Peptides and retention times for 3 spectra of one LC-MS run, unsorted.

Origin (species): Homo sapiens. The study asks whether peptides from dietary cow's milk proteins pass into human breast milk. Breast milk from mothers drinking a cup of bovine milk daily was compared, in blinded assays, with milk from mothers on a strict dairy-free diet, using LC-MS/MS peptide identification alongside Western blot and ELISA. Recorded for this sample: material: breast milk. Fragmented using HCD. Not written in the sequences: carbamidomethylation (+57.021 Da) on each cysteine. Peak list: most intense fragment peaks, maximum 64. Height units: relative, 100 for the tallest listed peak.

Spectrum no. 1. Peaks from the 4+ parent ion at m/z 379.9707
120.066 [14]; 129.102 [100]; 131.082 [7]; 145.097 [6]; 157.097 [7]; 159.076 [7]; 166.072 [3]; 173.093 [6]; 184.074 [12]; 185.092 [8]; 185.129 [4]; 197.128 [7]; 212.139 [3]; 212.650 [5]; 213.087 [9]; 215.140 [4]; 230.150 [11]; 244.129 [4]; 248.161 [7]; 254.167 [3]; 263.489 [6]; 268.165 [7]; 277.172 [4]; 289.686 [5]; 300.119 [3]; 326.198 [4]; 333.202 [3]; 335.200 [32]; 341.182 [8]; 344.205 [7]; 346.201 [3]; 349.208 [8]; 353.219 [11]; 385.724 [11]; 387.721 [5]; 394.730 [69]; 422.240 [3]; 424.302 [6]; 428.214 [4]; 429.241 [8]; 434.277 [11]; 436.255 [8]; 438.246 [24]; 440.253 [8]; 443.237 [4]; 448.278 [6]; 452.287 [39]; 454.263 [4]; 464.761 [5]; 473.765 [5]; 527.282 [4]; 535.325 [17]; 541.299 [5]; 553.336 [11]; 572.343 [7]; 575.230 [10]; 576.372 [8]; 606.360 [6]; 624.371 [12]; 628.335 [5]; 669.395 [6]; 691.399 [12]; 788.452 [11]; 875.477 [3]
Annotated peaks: 120.066 [y1]; 131.082 [AS-CO internal]; 145.097 [TA-CO internal]; 157.097 [SP-CO internal]; 159.076 [AS internal]; 173.093 [TA internal]; 185.092 [SP internal]; 213.087 [PD internal]; 215.140 [a2]; 230.150 [y2-H2O]; 244.129 [DK internal]; 248.161 [y2]; 263.489 [y7(3+)]; 277.172 [b5-H2O(2+)]; 300.119 [SPD internal]; 341.182 [PDK internal]; 346.201 [y6(2+)]; 349.208 [y3]; 353.219 [b3-H2O]; 385.724 [y7-H2O(2+)]; 394.730 [y7(2+)]; 428.214 [SPDK internal]; 429.241 [y8-H2O(2+)]; 438.246 [y8(2+)]; 440.253 [PDKV internal]; 448.278 [y4]; 452.287 [b4-H2O]; 464.761 [y9-H2O(2+)]; 473.765 [y9(2+)]; 541.299 [PDKVT internal]; 553.336 [b5-H2O]; 576.372 [y5]; 624.371 [b6-H2O]; 669.395 [PDKVTK internal]; 691.399 [y6]; 788.452 [y7]; 875.477 [y8]
Possible sequences: {"ELKVTASPDKVTKT": "secure"}
Recorded at 20.6 min

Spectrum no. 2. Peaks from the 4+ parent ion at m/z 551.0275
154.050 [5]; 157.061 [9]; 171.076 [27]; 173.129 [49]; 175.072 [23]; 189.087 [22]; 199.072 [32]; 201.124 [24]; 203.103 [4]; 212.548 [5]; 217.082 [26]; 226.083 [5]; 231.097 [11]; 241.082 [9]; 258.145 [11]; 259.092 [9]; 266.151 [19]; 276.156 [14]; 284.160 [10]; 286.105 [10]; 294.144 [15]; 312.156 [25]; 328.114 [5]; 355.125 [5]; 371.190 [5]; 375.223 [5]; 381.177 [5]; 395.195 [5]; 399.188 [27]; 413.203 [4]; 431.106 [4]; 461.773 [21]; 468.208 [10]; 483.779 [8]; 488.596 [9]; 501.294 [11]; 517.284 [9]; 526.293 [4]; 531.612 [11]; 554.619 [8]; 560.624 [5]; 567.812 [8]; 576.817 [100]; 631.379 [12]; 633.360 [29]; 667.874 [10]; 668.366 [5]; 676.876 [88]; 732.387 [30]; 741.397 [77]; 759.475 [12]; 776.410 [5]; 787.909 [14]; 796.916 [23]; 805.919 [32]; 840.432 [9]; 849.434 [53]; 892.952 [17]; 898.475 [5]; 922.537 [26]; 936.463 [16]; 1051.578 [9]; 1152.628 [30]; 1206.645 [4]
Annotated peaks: 157.061 [SS-H2O internal]; 173.129 [SL-CO internal]; 175.072 [SS internal]; 189.087 [a2]; 199.072 [b2-H2O]; 201.124 [SL internal]; 203.103 [TE-CO internal]; 217.082 [b2]; 231.097 [TE internal]; 241.082 [EE-H2O internal]; 258.145 [y2-H2O]; 259.092 [EE internal]; 276.156 [y2]; 312.156 [b3-H2O]; 375.223 [y3]; 399.188 [b4-H2O]; 461.773 [y7(2+)]; 517.284 [y8-H2O(2+)]; 526.293 [y8(2+)]; 567.812 [y9-H2O(2+)]; 576.817 [y9(2+)]; 631.379 [y5]; 633.360 [y10(2+)]; 667.874 [y11-H2O(2+)]; 668.366 [y11-NH3(2+)]; 676.876 [y11(2+)]; 732.387 [y12-H2O(2+)]; 741.397 [y12(2+)]; 759.475 [y6]; 796.916 [y13-H2O(2+)]; 805.919 [y13(2+)]; 840.432 [y14-H2O(2+)]; 849.434 [y14(2+)]; 892.952 [y15(2+)]; 922.537 [y7]; 936.463 [y16(2+)]; 1051.578 [y8]; 1152.628 [y9]
Possible sequences: {"ESLSSSEESITEYKQKVEK": "secure"}
Recorded at 27.8 min

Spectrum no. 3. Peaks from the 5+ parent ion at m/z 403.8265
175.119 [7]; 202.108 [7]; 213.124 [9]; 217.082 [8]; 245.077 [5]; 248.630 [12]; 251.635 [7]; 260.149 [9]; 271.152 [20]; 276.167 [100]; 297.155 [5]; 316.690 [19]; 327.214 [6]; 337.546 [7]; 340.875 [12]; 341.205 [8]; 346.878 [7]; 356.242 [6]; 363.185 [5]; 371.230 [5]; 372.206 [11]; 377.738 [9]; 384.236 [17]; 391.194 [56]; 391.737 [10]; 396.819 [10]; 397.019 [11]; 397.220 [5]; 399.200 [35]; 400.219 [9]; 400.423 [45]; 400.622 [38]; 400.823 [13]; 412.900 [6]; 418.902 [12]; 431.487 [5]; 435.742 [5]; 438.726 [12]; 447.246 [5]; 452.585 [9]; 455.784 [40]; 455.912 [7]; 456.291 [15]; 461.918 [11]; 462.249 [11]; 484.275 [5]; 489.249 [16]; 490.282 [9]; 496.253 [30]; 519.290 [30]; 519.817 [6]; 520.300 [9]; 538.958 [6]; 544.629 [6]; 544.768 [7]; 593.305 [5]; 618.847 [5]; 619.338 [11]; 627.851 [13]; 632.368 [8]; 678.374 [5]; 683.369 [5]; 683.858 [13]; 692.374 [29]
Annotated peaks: 175.119 [y1]; 217.082 [TD internal]; 245.077 [DE internal]; 251.635 [y4-NH3(2+)]; 260.149 [y4(2+)]; 271.152 [b2]; 276.167 [y2]; 316.690 [y5(2+)]; 327.214 [b5(2+)]; 346.878 [b8(3+)]; 356.242 [a3]; 371.230 [EIK internal]; 372.206 [y6-H2O(2+)]; 384.236 [b3]; 391.194 [y3]; 391.737 [b6(2+)]; 400.423 [p-NH3(5+)]; 400.622 [p-NH3(5+) 13C]; 400.823 [p-NH3(5+) 13C2]; 418.902 [b10(3+)]; 438.726 [y7(2+)]; 455.784 [b7(2+)]; 461.918 [b11(3+)]; 462.249 [b11(3+) 13C]; 489.249 [y8(2+)]; 519.290 [y4]; 519.817 [b8(2+)]; 544.629 [y13(3+)]; 544.768 [y9-NH3(2+)]; 618.847 [b10-H2O(2+)]; 619.338 [b10-NH3(2+)]; 627.851 [b10(2+)]; 632.368 [y5]; 683.369 [b11-H2O(2+)]; 683.858 [b11-NH3(2+)]; 692.374 [b11(2+)]
Possible sequences: {"RNILREKQTDEIKDTR": "secure"}
Recorded at 19.1 min